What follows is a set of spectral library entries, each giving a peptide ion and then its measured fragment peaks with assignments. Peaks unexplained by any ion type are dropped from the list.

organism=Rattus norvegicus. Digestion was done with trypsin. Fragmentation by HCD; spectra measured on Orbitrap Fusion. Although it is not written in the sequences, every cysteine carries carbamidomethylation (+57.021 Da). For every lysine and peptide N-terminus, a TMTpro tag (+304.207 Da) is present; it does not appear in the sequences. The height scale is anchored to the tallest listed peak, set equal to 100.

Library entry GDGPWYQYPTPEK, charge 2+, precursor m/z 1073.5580
136.076 | 6% (imm Y)
171.113 | 2% (internal PT-CO)
199.108 | 2% (internal PT)
256.144 | 3% (internal PW-CO)
284.140 | 4% (internal PW)
292.129 | 4% (internal YQ)
305.214 | 17% (tag ion)
341.161 | 3% (internal GPW)
362.236 | 10% (b1)
447.203 | 2% (internal PWY)
451.320 | 42% (y1)
477.263 | 67% (b2)
534.284 | 22% (b3)
575.261 | 2% (internal PWYQ)
580.363 | 4% (y2)
603.342 | 2% (a4)
631.337 | 5% (b4)
659.405 | 2% (y3-H2O)
677.415 | 100% (y3)
760.452 | 2% (y4-H2O)
778.463 | 10% (y4)
789.421 | 26% (a5)
799.406 | 3% (b5-H2O)
817.416 | 30% (b5)
857.506 | 6% (y5-H2O)
875.516 | 61% (y5)
952.485 | 16% (a6)
980.480 | 24% (b6)
1038.579 | 19% (y6)
1065.049 | 2% (prec-NH3 2+)
1080.543 | 7% (a7)
1108.538 | 34% (b7)
1149.612 | 5% (y7-NH3)
1166.639 | 3% (y7)
1243.607 | 8% (a8)
1271.601 | 16% (b8)
1329.700 | 3% (y8)
1469.702 | 2% (b10)
1669.852 | 2% (y11)
How sure: 99%